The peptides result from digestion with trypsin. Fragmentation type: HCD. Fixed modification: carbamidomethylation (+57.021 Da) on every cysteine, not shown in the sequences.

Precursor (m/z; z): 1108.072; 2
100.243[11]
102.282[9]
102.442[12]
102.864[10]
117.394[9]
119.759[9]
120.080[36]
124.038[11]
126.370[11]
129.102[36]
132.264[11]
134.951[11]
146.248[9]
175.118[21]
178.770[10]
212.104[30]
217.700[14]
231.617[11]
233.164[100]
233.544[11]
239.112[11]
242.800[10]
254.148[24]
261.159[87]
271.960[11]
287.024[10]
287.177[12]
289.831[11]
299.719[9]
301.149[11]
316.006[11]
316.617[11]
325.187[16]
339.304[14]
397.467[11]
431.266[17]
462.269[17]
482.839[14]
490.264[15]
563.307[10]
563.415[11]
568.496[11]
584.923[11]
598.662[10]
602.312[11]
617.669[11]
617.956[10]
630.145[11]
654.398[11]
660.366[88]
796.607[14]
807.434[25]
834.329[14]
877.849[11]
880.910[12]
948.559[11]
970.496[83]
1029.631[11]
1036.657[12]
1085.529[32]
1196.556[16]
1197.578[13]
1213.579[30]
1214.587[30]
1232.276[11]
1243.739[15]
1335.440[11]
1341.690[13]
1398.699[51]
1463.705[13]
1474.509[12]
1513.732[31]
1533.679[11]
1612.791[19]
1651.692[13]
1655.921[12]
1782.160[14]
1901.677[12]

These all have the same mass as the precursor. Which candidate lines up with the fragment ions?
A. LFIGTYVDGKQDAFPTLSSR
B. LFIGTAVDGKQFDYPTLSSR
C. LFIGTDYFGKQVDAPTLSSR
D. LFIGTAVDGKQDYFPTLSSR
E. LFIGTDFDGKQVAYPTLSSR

Choice D, LFIGTAVDGKQDYFPTLSSR.

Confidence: very strong, 99%
Matched peaks:
175.118,y1
462.269,y4
563.307,y5
660.366,y6
807.434,y7
970.496,y8
1085.529,y9
1213.579,y10
1341.690,y11
1398.699,y12
1513.732,y13
1612.791,y14
261.159,b2
431.266,b4
1196.556,y10-NH3
233.164,a2
301.149,internal-DGK
120.080,imm(F)
1214.587,y10+i